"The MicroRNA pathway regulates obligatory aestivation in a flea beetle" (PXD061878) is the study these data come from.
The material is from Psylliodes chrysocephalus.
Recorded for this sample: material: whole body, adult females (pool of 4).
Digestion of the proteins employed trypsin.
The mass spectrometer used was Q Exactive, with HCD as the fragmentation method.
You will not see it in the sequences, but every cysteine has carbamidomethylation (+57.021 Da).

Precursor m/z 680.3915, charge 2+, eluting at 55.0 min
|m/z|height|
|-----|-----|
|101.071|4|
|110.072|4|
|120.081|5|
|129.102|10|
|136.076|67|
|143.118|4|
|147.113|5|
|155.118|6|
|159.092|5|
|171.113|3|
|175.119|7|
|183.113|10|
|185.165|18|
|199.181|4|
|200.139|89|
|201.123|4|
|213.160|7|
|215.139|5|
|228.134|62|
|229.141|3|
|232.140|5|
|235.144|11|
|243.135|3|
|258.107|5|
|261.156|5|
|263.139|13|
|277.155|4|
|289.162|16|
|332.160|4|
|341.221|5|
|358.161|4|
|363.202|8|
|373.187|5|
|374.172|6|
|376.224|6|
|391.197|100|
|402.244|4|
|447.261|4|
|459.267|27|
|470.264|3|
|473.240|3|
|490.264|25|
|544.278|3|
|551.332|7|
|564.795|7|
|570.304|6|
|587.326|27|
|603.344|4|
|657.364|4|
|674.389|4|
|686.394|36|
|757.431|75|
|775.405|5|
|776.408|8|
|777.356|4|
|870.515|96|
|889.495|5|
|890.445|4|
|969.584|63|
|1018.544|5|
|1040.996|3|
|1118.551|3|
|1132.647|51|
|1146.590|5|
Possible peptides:
#1 NLYVIAVQGIGGR, 99%
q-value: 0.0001 | Protein's organism: Psylliodes chrysocephalus | Neutral mass: 1358.768 Da
Ions assigned: Imm-Q (101.071), Imm-Y (136.076), internal-AV-CO (143.118), internal-AV (171.113), y1 (175.119), internal-VI-CO (185.165), a2 (200.139), internal-VI (213.160), b2 (228.134), y2 (232.140), internal-YV-CO (235.144), internal-YV (263.139), internal-LY (277.155), y3 (289.162), a3 (363.202), b3-H2O (373.187), b3-NH3 (374.172), internal-LYV (376.224), b3 (391.197), y4 (402.244), internal-YVIA (447.261), y5 (459.267), b4-NH3 (473.240), b4 (490.264), y6-NH3 (570.304), y6 (587.326), b5 (603.344), b6-NH3 (657.364), b6 (674.389), y7 (686.394), y8 (757.431), y9 (870.515), y10 (969.584), y11 (1132.647)